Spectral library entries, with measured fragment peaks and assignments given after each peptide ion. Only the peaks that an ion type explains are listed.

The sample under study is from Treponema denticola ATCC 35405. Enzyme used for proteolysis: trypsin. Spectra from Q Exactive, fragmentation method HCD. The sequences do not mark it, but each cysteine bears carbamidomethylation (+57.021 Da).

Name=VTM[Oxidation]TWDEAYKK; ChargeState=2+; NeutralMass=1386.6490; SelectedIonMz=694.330
129.10; 100 <y1-18>
130.09; 32 <y1-17>
136.08; 45 <Y immonium>
147.11; 46 <y1>
159.09; 10 <W immonium>
173.13; 37 <a2>
183.11; 15 <b2-18>
201.12; 29 <b2>
257.20; 7 <y2-18>
275.21; 24 <y2>
316.11; 13 <int(DEA)>
403.16; 3 <int(TWD)>
438.27; 15 <y3>
509.31; 12 <y4>
620.34; 3 <y5-18>
638.35; 15 <y5>
753.38; 22 <y6>
939.46; 17 <y7>
1040.51; 19 <y8>
1187.54; 3 <y9>
Posterior probability: 99%

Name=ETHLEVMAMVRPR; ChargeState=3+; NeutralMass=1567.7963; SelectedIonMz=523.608
158.09; 10 <y1-17>
175.12; 48 <y1>
201.12; 39 <int(EV-28)>
203.09; 6 <int(MA)>
203.10; 6 <a2>
203.12; 11 <int(VM-28)>
213.09; 10 <b2-18>
215.14; 31 <int(LE-28)>
223.16; 36 <int(HL-28)>
229.12; 19 <int(EV)>
231.12; 6 <int(VM)>
239.11; 17 <int(TH)>
243.13; 51 <int(LE)>
251.15; 27 <int(HL)>
255.15; 10 <y2-17>
272.17; 28 <y2>
302.15; 5 <int(VMA)>
342.20; 12 <int(LEV)>
350.15; 46 <b3-18>
362.18; 12 <int(HLE-18)>
365.21; 10 <y6^2+>
368.16; 16 <b3>
380.19; 5 <int(HLE)>
411.25; 9 <y3-17>
430.73; 24 <y7^2+>
446.91; 24 <y11^3+>
463.23; 6 <b4-18>
480.27; 42 <y8^2+>
510.32; 22 <y4-17>
527.34; 7 <y4>
535.78; 15 <y9-18^2+>
544.79; 76 <y9^2+>
601.33; 100 <y10^2+>
610.29; 8 <b5>
641.36; 24 <y5-17>
658.39; 10 <y5>
669.86; 8 <y11^2+>
691.34; 6 <b6-18>
712.39; 38 <y6-17>
729.42; 22 <y6>
843.43; 24 <y7-17>
860.46; 21 <y7>
942.50; 9 <y8-17>
959.53; 6 <y8>
1071.55; 7 <y9-17>
Posterior probability: 99%

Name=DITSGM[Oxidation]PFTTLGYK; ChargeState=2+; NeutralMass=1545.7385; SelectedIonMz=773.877
120.08; 9 <F immonium>
129.10; 21 <y1-18>
130.09; 9 <y1-17>
136.08; 12 <Y immonium>
147.11; 14 <y1>
161.09; 4 <int(TS-28)>
171.08; 12 <int(TS-18)>
189.09; 4 <int(TS)>
201.12; 100 <a2>
205.06; 2 <int(GM[Oxidation])>
215.14; 5 <int(IT)>
217.13; 10 <int(PF-28)>
228.10; 19 <int(TSG-18)>
229.12; 31 <b2>
245.13; 7 <int(PF)>
246.11; 14 <int(TSG)>
292.10; 4 <int(SGM[Oxidation])>
292.17; 2 <y2-18>
310.18; 8 <y2>
312.16; 9 <b3-18>
328.16; 10 <int(PFT-18)>
330.17; 6 <b3>
346.18; 11 <int(PFT)>
367.20; 18 <y3>
373.21; 7 <int(TTLG)>
393.14; 7 <int(TSGM[Oxidation])>
399.19; 3 <b4-18>
447.23; 5 <int(PFTT)>
456.21; 8 <b5-18>
463.75; 4 <y8^2+>
480.28; 11 <y4>
581.33; 14 <y5>
617.33; 4 <int(PFTTLG)>
682.38; 15 <y6>
829.45; 7 <y7>
908.49; 4 <y8-18>
926.50; 52 <y8>
1009.54; 5 <y9-64>
1066.55; 9 <y10-64>
1130.55; 2 <y10>
1153.58; 8 <y11-64>
1217.59; 2 <y11>
1254.64; 5 <y12-64>
Posterior probability: 99%

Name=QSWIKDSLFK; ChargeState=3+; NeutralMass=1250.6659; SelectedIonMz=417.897
120.08; 70 <F immonium>
129.10; 100 <y1-18>
130.09; 42 <y1-17>
147.11; 45 <y1>
159.09; 80 <W immonium>
173.13; 7 <int(SL-28)>
175.07; 1 <int(DS-28)>
198.09; 17 <b2-18>
199.07; 5 <b2-17>
201.12; 4 <int(SL)>
203.07; 4 <int(DS)>
242.19; 5 <int(IK)>
244.13; 9 <int(KD)>
246.12; 12 <int(SW-28)>
274.12; 9 <int(SW)>
276.17; 5 <y2-18>
294.18; 32 <y2>
298.14; 15 <int(DSL-18)>
313.15; 1 <int(KDS-18)>
316.15; 8 <int(DSL)>
331.16; 4 <int(KDS)>
357.21; 2 <int(IKD)>
360.70; 5 <y6-17^2+>
369.21; 4 <y6^2+>
370.69; 3 <b6-18^2+>
384.17; 15 <b3-18>
385.15; 6 <b3-17>
402.18; 2 <b3>
407.26; 6 <y3>
444.24; 5 <int(IKDS)>
494.30; 13 <y4>
497.25; 2 <b4-18>
591.32; 6 <y5-18>
609.33; 23 <y5>
719.41; 2 <y6-18>
737.42; 14 <y6>
741.36; 2 <b6-17>
828.39; 2 <b7-17>
850.50; 6 <y7>
Posterior probability: 99%